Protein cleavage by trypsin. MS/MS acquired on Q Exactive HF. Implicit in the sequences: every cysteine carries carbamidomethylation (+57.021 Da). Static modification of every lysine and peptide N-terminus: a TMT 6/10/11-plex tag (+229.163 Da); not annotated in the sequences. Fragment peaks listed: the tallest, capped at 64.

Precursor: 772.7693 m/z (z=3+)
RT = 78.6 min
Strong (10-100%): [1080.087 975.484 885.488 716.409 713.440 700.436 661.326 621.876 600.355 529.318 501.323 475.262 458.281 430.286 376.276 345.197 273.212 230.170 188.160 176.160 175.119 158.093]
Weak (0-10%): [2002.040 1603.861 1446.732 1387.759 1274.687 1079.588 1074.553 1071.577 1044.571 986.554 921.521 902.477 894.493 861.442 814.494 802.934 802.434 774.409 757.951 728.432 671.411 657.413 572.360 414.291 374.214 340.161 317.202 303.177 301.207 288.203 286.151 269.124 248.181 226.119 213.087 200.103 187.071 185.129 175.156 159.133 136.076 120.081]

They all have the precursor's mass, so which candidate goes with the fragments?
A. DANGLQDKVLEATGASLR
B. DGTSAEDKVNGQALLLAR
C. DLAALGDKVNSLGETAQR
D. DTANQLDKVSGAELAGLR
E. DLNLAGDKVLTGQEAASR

Answer: C
b and y ions that find a matching peak: 5 for A, 5 for B, 24 for C, 6 for D and 6 for E.

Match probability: 99%
Identified fragments: y1-NH3+ at 158.093, y1+ at 175.119, int(LA) at 185.129, int(GE) at 187.071, int(AQ) at 200.103, tag ion at 230.170, y2-NH3+ at 286.151, y2+ at 303.177, a1+ at 317.202, b1+ at 345.197, y3+ at 374.214, a2+ at 430.286, b2+ at 458.281, y4+ at 475.262, a3+ at 501.323, b3+ at 529.318, a4+ at 572.360, b4+ at 600.355, b8++ at 621.876, y6+ at 661.326, b9++ at 671.411, b5+ at 713.440, y11++ at 716.409, b10++ at 728.432, y7+ at 774.409, y13++ at 802.434, y13++ M+1 at 802.934, y8+ at 861.442, b7+ at 885.488, y15++ at 894.493, b14++ at 921.521, y9+ at 975.484, y17++ at 986.554, y10+ at 1074.553, y13+ at 1603.861